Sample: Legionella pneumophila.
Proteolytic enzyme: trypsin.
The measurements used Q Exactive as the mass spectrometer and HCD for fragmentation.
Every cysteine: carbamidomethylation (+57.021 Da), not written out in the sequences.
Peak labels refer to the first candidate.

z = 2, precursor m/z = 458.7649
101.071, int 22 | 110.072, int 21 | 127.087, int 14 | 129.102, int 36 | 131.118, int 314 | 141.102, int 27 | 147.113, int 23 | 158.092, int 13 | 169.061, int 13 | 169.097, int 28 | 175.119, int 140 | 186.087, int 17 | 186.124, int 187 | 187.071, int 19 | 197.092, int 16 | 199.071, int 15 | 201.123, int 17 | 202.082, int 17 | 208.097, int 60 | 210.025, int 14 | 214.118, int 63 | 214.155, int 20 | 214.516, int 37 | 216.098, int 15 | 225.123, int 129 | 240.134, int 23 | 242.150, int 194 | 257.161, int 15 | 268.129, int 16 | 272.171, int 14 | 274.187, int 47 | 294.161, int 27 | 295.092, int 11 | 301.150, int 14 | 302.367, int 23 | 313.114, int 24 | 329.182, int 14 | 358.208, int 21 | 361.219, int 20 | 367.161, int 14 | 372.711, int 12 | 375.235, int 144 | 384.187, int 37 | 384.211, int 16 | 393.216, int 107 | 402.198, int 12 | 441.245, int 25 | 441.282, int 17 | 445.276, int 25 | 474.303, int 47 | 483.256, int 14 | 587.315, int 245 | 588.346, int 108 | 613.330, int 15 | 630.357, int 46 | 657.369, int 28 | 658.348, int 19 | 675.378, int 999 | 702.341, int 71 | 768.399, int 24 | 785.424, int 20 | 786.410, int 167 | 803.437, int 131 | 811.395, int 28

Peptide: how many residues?
It contains 8 residues.

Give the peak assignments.
175.119 y1
274.187 y2
375.235 y3
474.303 y4
588.346 y5
675.378 y6
803.437 y7
242.150 b2
329.182 b3
158.092 y1-NH3
257.161 y2-NH3
358.208 y3-NH3
657.369 y6-H2O
658.348 y6-NH3
785.424 y7-H2O
786.410 y7-NH3
393.216 y7-H2O^2
225.123 b2-NH3
214.155 a2
186.124 int. NV-CO
201.123 int. VT
202.082 int. SN
214.118 int. NV
216.098 int. QS
301.150 int. SNV
402.198 int. SNVT
101.071 imm(Q)

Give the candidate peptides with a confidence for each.
LQSNVTVR (99%)

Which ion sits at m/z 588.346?
The peak at m/z 588.346 is the ion y5, which here means the last 5 residues (NVTVR), charge 1+.